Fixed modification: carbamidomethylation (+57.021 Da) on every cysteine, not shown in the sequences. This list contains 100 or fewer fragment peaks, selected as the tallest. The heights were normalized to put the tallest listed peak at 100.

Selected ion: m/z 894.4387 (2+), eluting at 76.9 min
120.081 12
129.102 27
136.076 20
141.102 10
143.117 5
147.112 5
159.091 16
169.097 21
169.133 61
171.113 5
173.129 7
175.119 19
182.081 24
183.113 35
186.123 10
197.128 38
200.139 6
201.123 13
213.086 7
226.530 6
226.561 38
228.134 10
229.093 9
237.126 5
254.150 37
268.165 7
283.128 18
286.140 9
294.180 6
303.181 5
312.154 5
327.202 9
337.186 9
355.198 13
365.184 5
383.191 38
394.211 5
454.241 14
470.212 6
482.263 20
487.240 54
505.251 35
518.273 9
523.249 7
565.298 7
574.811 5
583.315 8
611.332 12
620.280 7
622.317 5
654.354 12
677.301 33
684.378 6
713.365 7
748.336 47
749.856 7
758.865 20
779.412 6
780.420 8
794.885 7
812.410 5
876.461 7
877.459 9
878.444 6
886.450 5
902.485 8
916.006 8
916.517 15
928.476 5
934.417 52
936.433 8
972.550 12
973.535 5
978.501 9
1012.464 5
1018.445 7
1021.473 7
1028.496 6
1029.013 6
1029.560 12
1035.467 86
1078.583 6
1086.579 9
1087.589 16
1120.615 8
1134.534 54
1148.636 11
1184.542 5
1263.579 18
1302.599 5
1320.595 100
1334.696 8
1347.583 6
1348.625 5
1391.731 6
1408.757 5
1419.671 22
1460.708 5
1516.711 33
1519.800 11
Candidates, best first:
- LSAPVGEVTWAGDW[Oxidation]QR (90%)
Elemental formula: C80H118N22O25 | Theoretical neutral mass: 1786.8638 Da | Backbone bonds with an ion: 14 of 15 | Source protein: ABC-type dipeptide transport system, periplasmic component (Ferpe_0409, H9UAK6) | Location: 468-483 | Stretches of unproven order: L1-S2
Peak annotations: 141.102 (internal AP-CO), 159.091 (imm. W), 169.097 (internal AP), 169.133 (internal PV-CO), 173.129 (a2), 175.119 (y1), 183.113 (b2-H2O), 197.128 (internal PV), 201.123 (b2), 254.150 (b3-H2O), 268.165 (internal APV), 286.140 (internal VGE), 303.181 (y2), 355.198 (internal SAPV), 383.191 (internal PVGE), 482.263 (internal PVGEV), 487.240 (y3-H2O), 505.251 (y3), 620.280 (y4), 654.354 (b7), 677.301 (y5), 748.336 (y6), 749.856 (y13-H2O++), 758.865 (y13++), 934.417 (y7), 1018.445 (y8-NH3), 1035.467 (y8), 1134.534 (y9), 1263.579 (y10), 1302.599 (y11-H2O), 1320.595 (y11), 1419.671 (y12), 1516.711 (y13)

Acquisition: Derived from Fervidobacterium pennivorans DSM 9078. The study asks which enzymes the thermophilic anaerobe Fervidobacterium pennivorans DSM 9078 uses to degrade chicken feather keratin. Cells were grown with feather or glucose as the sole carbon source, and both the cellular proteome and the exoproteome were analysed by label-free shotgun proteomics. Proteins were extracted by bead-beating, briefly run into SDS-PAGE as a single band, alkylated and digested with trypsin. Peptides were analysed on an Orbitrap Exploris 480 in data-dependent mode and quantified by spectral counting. The sample: strain: DSM 9078; genome: CP003260. For digestion, trypsin was used. Instrument used: Orbitrap Exploris 480.